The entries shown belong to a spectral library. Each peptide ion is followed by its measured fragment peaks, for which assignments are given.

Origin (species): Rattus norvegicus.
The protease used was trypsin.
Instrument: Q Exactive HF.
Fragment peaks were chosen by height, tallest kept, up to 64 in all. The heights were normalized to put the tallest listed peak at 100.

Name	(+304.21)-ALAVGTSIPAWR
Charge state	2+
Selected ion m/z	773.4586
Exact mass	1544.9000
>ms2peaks
110.071 : 1%
120.081 : 4%
159.092 : 2% <Imm-W>
169.097 : 1%
175.119 : 7% <y1>
230.170 : 4%
233.180 : 1%
305.214 : 3% <whole tag>
323.225 : 1%
344.172 : 3% <y2-NH3>
348.257 : 3% <a1>
376.251 : 10% <b1>
436.255 : 2%
443.770 : 1%
451.320 : 2%
469.255 : 1%
489.335 : 6% <b2>
512.261 : 8% <y4-NH3>
529.288 : 7% <y4>
551.282 : 2%
560.372 : 9% <b3>
642.374 : 2% <y5>
659.441 : 6% <b4>
680.324 : 2%
716.463 : 2% <b5>
729.402 : 2% <y6>
735.421 : 1%
751.445 : 1%
794.367 : 3%
811.394 : 2%
817.508 : 2% <b6>
830.451 : 2% <y7>
845.577 : 1%
886.531 : 4% <b7-H2O>
887.473 : 9% <y8>
904.542 : 5% <b7>
922.425 : 5%
986.542 : 6% <y9>
999.616 : 4% <b8-H2O>
1017.626 : 3% <b8>
1057.578 : 10% <y10>
1069.494 : 1%
1070.496 : 2%
1125.627 : 3%
1170.663 : 11% <y11>
1185.719 : 1% <b10>
1241.701 : 4%
1313.736 : 3%
1316.744 : 5%
1340.743 : 1%
1345.762 : 3%
1367.748 : 4%
1372.764 : 9%
1384.769 : 50%
1389.785 : 100%
1415.775 : 9%
1527.895 : 2%
1545.906 : 93% <precursor>
Posterior probability: 99%

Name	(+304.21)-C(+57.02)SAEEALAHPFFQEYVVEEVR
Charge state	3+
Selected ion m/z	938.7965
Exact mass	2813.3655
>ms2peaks
110.071 : 48% <Imm-H>
120.081 : 27% <Imm-F>
136.076 : 13% <Imm-Y>
138.055 : 15%
175.119 : 9% <y1>
201.123 : 7%
204.087 : 10%
230.170 : 13%
258.108 : 8%
270.109 : 12%
305.214 : 15% <whole tag>
323.225 : 27%
341.146 : 7%
348.256 : 14%
388.288 : 7%
418.299 : 9%
419.257 : 8%
428.177 : 7%
442.273 : 8%
451.320 : 45%
580.362 : 15%
631.410 : 8%
677.415 : 100%
695.408 : 11%
724.431 : 21%
725.379 : 17%
754.454 : 9%
806.456 : 8%
822.469 : 13%
841.388 : 10%
867.536 : 16%
881.398 : 15% <b5>
950.528 : 7%
952.436 : 19% <b6>
997.481 : 7%
1065.519 : 13% <b7>
1078.590 : 11%
1092.531 : 6% <b16^2>
1136.557 : 27% <b8>
1150.572 : 8% <y9>
1191.667 : 10%
1283.708 : 6%
1297.645 : 14% <y10>
1377.739 : 9%
1442.740 : 18%
1444.709 : 10% <y11>
1448.771 : 8%
1541.764 : 58% <y12>
1579.794 : 7%
1660.812 : 7% <y13-H2O>
1732.851 : 6%
1747.875 : 9%
1758.868 : 13%
2681.342 : 25%
2809.400 : 15%
2813.337 : 14%
2973.469 : 13%
3041.490 : 11%
3160.545 : 6%
3170.531 : 18%
3188.538 : 60%
3301.623 : 43%
3449.691 : 10%
3576.749 : 15%
Posterior probability: 99%

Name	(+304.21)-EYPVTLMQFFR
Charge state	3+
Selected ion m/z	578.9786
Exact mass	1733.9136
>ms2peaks
120.081 : 7% <Imm-F>
136.076 : 12% <Imm-Y>
149.074 : 1%
158.092 : 2% <y1-NH3>
169.133 : 6% <int. PV-CO>
175.119 : 8% <y1>
187.144 : 7% <int. TL-CO>
197.128 : 2% <int. PV>
215.139 : 3% <int. TL>
217.137 : 2%
230.170 : 1%
248.139 : 1% <int. QF-CO>
260.106 : 4% <int. MQ>
267.149 : 2%
276.134 : 1% <int. QF>
280.165 : 5% <int. PVT-H2O>
298.176 : 2% <int. PVT>
305.161 : 4% <y2-NH3>
305.214 : 2% <whole tag>
322.187 : 3% <y2>
406.262 : 2% <a1>
407.175 : 2% <int. MQF>
433.254 : 2%
434.257 : 27% <b1>
451.320 : 3%
452.229 : 3% <y3-NH3>
469.255 : 7% <y3>
561.369 : 2%
562.352 : 4%
569.325 : 9% <a2>
596.318 : 4%
597.319 : 100% <b2>
694.373 : 6% <b3>
711.328 : 2% <y5-NH3>
728.354 : 31% <y5>
765.446 : 4% <a4>
793.441 : 12% <b4>
796.453 : 1%
841.438 : 17% <y6>
876.478 : 12% <b5-H2O>
894.488 : 8% <b5>
898.459 : 4%
925.461 : 2% <y7-NH3>
942.486 : 41% <y7>
961.567 : 2%
1023.543 : 1% <y8-H2O>
1041.554 : 5% <y8>
1120.597 : 2% <b7-H2O>
1138.608 : 1% <b7>
Posterior probability: 99%